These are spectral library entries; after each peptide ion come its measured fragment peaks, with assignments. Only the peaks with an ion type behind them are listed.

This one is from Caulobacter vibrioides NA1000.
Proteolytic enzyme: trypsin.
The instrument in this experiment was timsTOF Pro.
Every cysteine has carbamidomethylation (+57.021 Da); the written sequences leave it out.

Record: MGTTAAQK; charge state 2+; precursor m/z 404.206
-----
[257.160 15] y2-18
[258.144 29] y2-17
[275.170 18] y2
[329.677 7] y7-18^2
[346.210 44] y3
[400.219 7] y4-17
[417.249 30] y4
[500.287 8] y5-18
[515.235 5] b6-18
[518.296 30] y5
[619.340 39] y6
[658.352 36] y7-18
[659.335 12] y7-17
[676.362 100] y7
-----
Confidence: 99%

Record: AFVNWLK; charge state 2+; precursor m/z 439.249
-----
[214.117 3] int. VN
[219.109 5] b2
[242.185 4] y2-18
[260.196 5] y2
[301.129 18] int. NW
[361.183 5] int. FVN
[400.194 26] int. VNW
[414.213 10] b4-18
[429.252 3] y3-17
[432.228 6] b4
[446.272 7] y3
[543.294 17] y4-17
[560.317 45] y4
[642.364 11] y5-17
[659.387 100] y5
[806.452 14] y6
-----
Confidence: 99%

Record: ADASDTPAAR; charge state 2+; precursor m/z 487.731
-----
[199.105 10] int. TP
[240.097 18] b3-18
[258.107 12] b3
[414.245 60] y4
[515.293 63] y5
[612.311 12] y6-18
[630.318 64] y6
[717.351 100] y7
[788.386 55] y8
-----
Confidence: 99%

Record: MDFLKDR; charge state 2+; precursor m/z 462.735
-----
[219.079 4] a2
[247.074 8] b2
[272.138 2] y2-18
[273.116 5] y2-17
[290.148 3] y2
[339.699 10] y5^2
[376.184 2] int. DFL
[394.138 17] b3
[400.225 2] y3-18
[401.217 7] y3-17
[418.241 47] y3
[514.306 5] y4-17
[531.326 37] y4
[661.376 2] y5-17
[678.393 64] y5
[776.394 6] y6-17
[793.422 100] y6
[924.463 33] p
-----
Confidence: 99%

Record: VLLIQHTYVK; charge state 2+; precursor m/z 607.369
-----
[326.239 20] b3
[355.236 5] int. LIQ
[379.200 5] y6-18^2
[409.243 11] y3
[436.246 4] y7-17^2
[492.288 5] y4-18
[501.246 5] int. HTYV
[510.291 10] y4
[530.236 10] int. QHTY
[557.839 27] y9^2
[598.363 5] p-18^2
[647.351 38] y5
[757.406 17] y6-18
[758.381 4] y6-17
[775.419 19] y6
[805.486 8] b7
[888.495 20] y7
[889.491 21] y7 iso1
[968.550 6] b8
[1001.580 100] y8
-----
Confidence: 99%